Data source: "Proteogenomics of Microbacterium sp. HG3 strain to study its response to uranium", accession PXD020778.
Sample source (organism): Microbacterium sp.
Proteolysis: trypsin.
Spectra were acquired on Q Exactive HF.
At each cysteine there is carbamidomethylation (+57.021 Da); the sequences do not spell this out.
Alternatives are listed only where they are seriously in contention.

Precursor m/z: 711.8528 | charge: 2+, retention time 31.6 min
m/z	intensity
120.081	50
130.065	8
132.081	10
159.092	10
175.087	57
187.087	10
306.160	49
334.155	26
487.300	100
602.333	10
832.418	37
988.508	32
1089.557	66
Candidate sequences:
1. FWTGVTEDPKSR (confidence 90%)
PTMs: none | Molecular formula: C64H95N17O20 | Explained intensity: 82% | Backbone bonds with an ion: 5 of 11 | Neutral mass: 1421.691 Da
Matched peaks: 120.08 -> imm. F | 159.09 -> imm. W | 306.16 -> a2 | 334.16 -> b2 | 487.30 -> y4 | 602.33 -> y5 | 832.42 -> y7 | 988.51 -> y9 | 1089.56 -> y10